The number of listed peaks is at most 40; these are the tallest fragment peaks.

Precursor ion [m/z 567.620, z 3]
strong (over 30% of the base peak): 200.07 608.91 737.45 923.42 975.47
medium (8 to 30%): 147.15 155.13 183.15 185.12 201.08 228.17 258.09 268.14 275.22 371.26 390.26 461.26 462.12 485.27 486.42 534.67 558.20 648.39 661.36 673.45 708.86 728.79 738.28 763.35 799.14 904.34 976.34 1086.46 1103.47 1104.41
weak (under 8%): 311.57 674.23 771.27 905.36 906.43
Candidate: NIGAELQADQAEADKK (prob. 0.99)
PTMs: none
Formula: C70H117N21O28
Theoretical neutral mass: 1699.8377 Da
Explained intensity: 59%
Bond coverage: 12 of 15
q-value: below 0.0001
Organism: Filifactor alocis
Observed mass: 1699.838 Da
Order taken from the database: N1-I2, D9-Q10, A11-E12
Interpreted peaks: 147.15 (y1), 275.22 (y2), 390.26 (y3), 461.26 (y4), 661.36 (y6), 904.34 (y8), 975.47 (y9), 1103.47 (y10), 608.91 (y11^2+), 673.45 (y12^2+), 708.86 (y13^2+), 737.45 (y14^2+), 228.17 (b2), 485.27 (b5), 258.09 (y2-NH3), 771.27 (y7-H2O), 268.14 (b3-NH3), 200.07 (a2), 905.36 (y8 iso1), 976.34 (y9 iso1)

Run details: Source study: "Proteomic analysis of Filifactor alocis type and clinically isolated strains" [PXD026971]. The analysed material came from Filifactor alocis. Peptides were produced with trypsin as the protease. Setup: Orbitrap Fusion, HCD. MS2 resolution: low (0.5 m/z tolerance).